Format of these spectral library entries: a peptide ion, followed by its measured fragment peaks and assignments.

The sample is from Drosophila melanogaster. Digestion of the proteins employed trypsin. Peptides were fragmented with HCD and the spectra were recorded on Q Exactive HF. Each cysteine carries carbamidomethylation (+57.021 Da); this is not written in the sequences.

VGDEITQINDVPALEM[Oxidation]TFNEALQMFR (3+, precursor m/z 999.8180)
> (263.129,25)
> (274.443,25)
> (282.180,30) [internal PAL]
> (302.095,18) [internal GDE]
> (302.770,40)
> (322.186,74) [y2]
> (345.214,85)
> (401.166,18) [b4]
> (416.937,20)
> (416.992,40)
> (453.226,77) [y3]
> (581.285,68) [y4]
> (582.300,25)
> (630.345,16)
> (694.372,17) [y5]
> (731.391,17)
> (758.380,31)
> (764.902,27)
> (765.412,84) [y6]
> (856.432,22) [b8]
> (860.455,19)
> (894.452,21) [y7]
> (898.927,19) [y15-NH3++]
> (907.431,21) [y15++]
> (957.552,20)
> (1008.487,100) [y8]
> (1085.508,62) [b10]
> (1124.660,19)
> (1155.554,79) [y9]
> (1156.563,81) [y9 isotope]
> (1165.610,17)
> (1184.572,58) [b11]
> (1256.605,60) [y10]
> (1260.627,20)
> (1261.643,26)
> (1339.655,16)
> (1469.674,25)
> (1528.802,63)
> (1667.946,85)
> (2468.688,19)
Estimated probability: 0.99

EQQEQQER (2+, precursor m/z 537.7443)
> (84.045,51) [imm E-H2O]
> (84.082,50)
> (101.072,27) [imm Q]
> (102.055,21) [a1]
> (120.081,43)
> (129.066,55)
> (129.103,49)
> (130.087,14)
> (147.113,40)
> (175.119,67) [y1]
> (212.103,16)
> (229.130,21)
> (240.098,65) [b2-H2O]
> (240.134,17)
> (244.093,17)
> (245.092,15)
> (258.109,21) [b2]
> (258.145,79)
> (262.119,88)
> (276.156,100)
> (299.062,32)
> (304.162,25) [y2]
> (351.131,17)
> (355.161,16)
> (368.157,21) [b3-H2O]
> (373.174,31)
> (374.131,21)
> (390.199,46)
> (391.156,41)
> (400.189,21) [y6-H2O++]
> (409.223,21)
> (432.221,33) [y3]
> (473.646,20)
> (519.266,17)
> (520.249,71)
> (521.243,20)
> (560.280,47) [y4]
> (689.321,47) [y5]
> (800.355,23) [y6-NH3]
> (817.381,44) [y6]
Estimated probability: 0.99

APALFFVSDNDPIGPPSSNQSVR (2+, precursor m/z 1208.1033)
> (169.097,11) [b2]
> (175.119,9) [y1]
> (240.134,13) [b3]
> (282.181,15) [internal PAL]
> (325.223,9) [a4]
> (353.216,11) [b4]
> (361.219,4) [y3]
> (394.211,4) [internal FFV]
> (429.250,7) [internal PALF]
> (472.292,7) [a5]
> (478.266,14)
> (500.285,17) [b5]
> (576.315,12) [internal PALFF]
> (603.328,8) [y5]
> (619.359,5) [a6]
> (647.356,15) [b6]
> (675.384,8) [internal PALFFV]
> (690.356,4) [y6]
> (718.434,4) [a7]
> (746.428,14) [b7]
> (874.439,4) [y8]
> (948.472,3) [b9]
> (971.491,47) [y9]
> (1028.513,63) [y10]
> (1141.597,4) [y11]
> (1177.555,9) [b11]
> (1221.616,4) [y12-NH3]
> (1238.653,100) [y12]
> (1353.688,4) [y13]
> (1467.716,13) [y14]
> (1582.765,7) [y15]
> (1583.738,7)
> (1669.769,39) [y16]
> (1690.024,6)
> (1690.497,8)
> (1768.866,17) [y17]
> (1814.940,4)
> (1915.923,14) [y18]
> (2062.933,8)
> (2063.982,4)
Estimated probability: 0.99